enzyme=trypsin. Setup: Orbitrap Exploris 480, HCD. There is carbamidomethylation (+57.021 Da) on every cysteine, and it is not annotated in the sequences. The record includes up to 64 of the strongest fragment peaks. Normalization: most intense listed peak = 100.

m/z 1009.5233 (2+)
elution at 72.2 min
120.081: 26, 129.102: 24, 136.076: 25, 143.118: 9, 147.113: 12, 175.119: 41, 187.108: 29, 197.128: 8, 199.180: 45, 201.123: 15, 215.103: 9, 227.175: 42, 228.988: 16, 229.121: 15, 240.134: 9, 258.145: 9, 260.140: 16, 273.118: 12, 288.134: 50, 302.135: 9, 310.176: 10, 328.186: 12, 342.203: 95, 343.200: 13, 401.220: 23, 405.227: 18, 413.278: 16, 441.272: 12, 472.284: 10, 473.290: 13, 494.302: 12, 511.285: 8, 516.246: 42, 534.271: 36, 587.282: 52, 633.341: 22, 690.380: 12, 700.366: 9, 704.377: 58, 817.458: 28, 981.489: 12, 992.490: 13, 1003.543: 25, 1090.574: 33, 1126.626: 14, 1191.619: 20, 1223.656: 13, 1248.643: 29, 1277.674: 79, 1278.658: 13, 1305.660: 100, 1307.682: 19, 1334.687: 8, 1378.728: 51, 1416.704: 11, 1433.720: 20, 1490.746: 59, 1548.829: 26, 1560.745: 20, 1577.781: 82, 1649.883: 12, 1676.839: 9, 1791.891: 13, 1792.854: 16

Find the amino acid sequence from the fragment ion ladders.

A precursor at m/z 1009.5233 with charge 2+ means a neutral mass of 2017.032 Da.

y series read C-terminus first; origin at water plus a proton (19.018):
y1 175.119: +156.101 = R
y3 405.227: +230.108 = tentatively E + T, or M + V, order unknown
y4 534.271: +129.044 = E
y5 633.341: +99.070 = V
y6 704.377: +71.036 = A
y7 817.458: +113.081 = L/I
y8 1003.543: +186.085 = W
y9 1090.574: +87.031 = S
y10 1191.619: +101.045 = T
y11 1248.643: +57.024 = G
y12 1305.660: +57.017 = G
y13 1433.720: +128.060 = Q
y14 1490.746: +57.026 = G
y15 1577.781: +87.035 = S
y16 1676.839: +99.058 = V
Gap between the last y ion and the whole peptide (MH+): 341.20 = an open gap

b series, read from the N-terminus, beginning at a proton (1.007):
b2 227.175: +226.168 = possibly L/I + L/I
b3 342.203: +115.028 = D
b4 441.272: +99.069 = V

Combined: {226.168}DVSGQGGTSWLAVE{230.108}R. These steps give only the mass of each gap. L stands for leucine or isoleucine, which have the same mass.

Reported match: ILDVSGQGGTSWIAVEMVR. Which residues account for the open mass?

226.168 Da is IL, whose residues add up to 226.168.
230.108 Da is MV, whose residues add up to 230.109.
Whole peptide: calculated 2017.030 Da, measured 2017.032.

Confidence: very strong
Fragment ions:
y1+	175.119
y3+	405.227
y4+	534.271
y5+	633.341
y6+	704.377
y7+	817.458
y8+	1003.543
y9+	1090.574
y10+	1191.619
y11+	1248.643
y12+	1305.660
y13+	1433.720
y14+	1490.746
y15+	1577.781
y16+	1676.839
y17+	1791.891
b2+	227.175
b3+	342.203
b4+	441.272
y13-NH3+	1416.704
y15-NH3+	1560.745
a2+	199.180
a4+	413.278
internal-VS	187.108
internal-LD-CO	201.123
internal-DV	215.103
internal-LD	229.121
internal-SGQ	273.118
internal-DVS	302.135
internal-LDV	328.186